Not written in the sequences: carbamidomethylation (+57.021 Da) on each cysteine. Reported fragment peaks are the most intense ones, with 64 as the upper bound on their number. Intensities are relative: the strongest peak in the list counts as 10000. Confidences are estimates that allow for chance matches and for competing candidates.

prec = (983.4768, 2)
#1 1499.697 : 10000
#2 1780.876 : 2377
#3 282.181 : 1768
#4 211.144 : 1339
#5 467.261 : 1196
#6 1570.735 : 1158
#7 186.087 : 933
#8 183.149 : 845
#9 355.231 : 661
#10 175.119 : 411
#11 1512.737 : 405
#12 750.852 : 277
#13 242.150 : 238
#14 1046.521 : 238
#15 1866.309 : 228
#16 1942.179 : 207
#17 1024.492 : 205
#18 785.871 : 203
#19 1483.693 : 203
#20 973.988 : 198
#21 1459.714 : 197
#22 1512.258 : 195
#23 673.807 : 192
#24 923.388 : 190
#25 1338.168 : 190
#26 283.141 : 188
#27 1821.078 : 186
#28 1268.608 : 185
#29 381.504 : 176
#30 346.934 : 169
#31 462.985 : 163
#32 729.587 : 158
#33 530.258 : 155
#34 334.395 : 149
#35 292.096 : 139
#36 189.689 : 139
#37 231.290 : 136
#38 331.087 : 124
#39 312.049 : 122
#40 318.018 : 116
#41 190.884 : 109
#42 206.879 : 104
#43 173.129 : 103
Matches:
- GQPLAPYNTTQFLMNDR [very likely]
Modified residues: none | Formula: C86H132N24O27S | Theoretical neutral mass: 1964.9414 Da | Mass error: -1.2 ppm | Share of listed intensity explained: 77% | Backbone bonds with an ion: 6 of 16 | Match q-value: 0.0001 | Protein: Protein HEXIM2 (Hexim2, Q3TVI4) | Residues: 134-150 | Organism: Mus musculus | Neutral mass: 1964.939 Da
What each peak is: 175.12 y(1), 183.15 int. PL-CO, 186.09 b(2), 211.14 int. PL, 282.18 int. PLA, 283.14 b(3), 467.26 b(5), 785.87 y(13)++, 1024.49 y(8), 1499.70 y(12), 1570.74 y(13), 1780.88 y(15)

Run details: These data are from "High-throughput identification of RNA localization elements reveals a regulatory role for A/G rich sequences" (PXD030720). Organism(s): Mus musculus. Conditions of this sample: material: RNA pull-down eluate from differentiated neuronal cell lysate; extract: desthiobiotinylated RNA affinity purification. The protease here was trypsin. Which instrument? Q Exactive HF. Fragments with a clear isotope pattern were recalculated as singly charged ions.